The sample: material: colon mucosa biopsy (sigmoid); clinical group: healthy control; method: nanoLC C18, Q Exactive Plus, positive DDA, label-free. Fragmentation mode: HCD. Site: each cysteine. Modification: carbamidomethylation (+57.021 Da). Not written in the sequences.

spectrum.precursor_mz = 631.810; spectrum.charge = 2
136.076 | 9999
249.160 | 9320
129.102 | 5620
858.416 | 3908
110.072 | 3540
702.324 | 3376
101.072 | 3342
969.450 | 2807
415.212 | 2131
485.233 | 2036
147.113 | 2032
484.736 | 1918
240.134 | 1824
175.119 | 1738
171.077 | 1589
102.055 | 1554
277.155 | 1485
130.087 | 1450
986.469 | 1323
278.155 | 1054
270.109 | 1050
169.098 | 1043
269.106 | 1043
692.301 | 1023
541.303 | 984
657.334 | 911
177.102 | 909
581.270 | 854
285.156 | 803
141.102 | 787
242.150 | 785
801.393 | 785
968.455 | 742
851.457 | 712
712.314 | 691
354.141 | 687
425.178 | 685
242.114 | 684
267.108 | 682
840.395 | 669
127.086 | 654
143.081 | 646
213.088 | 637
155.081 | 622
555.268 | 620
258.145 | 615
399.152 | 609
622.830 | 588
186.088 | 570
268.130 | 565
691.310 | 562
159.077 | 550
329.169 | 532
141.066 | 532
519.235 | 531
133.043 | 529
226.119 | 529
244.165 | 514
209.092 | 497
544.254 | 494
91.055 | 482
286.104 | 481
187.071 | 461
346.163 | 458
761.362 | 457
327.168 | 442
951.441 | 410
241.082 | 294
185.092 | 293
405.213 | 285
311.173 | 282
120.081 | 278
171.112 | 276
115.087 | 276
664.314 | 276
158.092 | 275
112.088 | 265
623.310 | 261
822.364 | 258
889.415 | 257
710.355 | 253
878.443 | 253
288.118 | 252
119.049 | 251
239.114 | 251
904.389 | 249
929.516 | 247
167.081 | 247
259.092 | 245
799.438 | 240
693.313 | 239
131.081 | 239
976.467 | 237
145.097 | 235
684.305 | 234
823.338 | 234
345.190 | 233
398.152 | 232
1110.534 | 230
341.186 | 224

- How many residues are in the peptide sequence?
  Peptide length = 11 residues.

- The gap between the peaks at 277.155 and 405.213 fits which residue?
  gap=128.058; residue=glutamine (Q); residue mass=128.059

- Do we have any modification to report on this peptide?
  No reportable modification.

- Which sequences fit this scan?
  YIQGVASEHMK 90%

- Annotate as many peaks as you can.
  {"Imm-Q": 101.072, "Imm-E": 102.055, "Imm-H": 110.072, "y1-H2O": 129.102, "y1-NH3": 130.087, "int. AS-CO": 131.081, "Imm-Y": 136.076, "int. AS-H2O": 141.066, "y1": 147.113, "int. QG-CO": 158.092, "int. AS": 159.077, "int. VA": 171.112, "int. QG": 186.088, "int. EH-CO": 239.114, "int. VAS-H2O": 240.134, "int. IQ": 242.150, "a2": 249.160, "int. VAS": 258.145, "int. EH": 267.108, "int. HM": 269.106, "int. ASE-H2O": 270.109, "b2": 277.155, "y2": 278.155, "int. QGV": 285.156, "int. ASE": 288.118, "int. SEH": 354.141, "int. EHM": 398.152, "b3": 405.213, "y3": 415.212, "int. ASEH": 425.178, "y4": 544.254, "y6": 702.324, "y7": 801.393, "y8": 858.416, "b9-NH3": 968.455, "y9-NH3": 969.450, "y9": 986.469}

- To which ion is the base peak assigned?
  The peak at m/z 136.076 is assigned to Imm-Y, which represents the immonium ion of tyrosine.

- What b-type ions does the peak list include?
  b2 and b3.

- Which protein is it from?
  Galectin-4 (LGALS4, P56470), residues 34 to 44.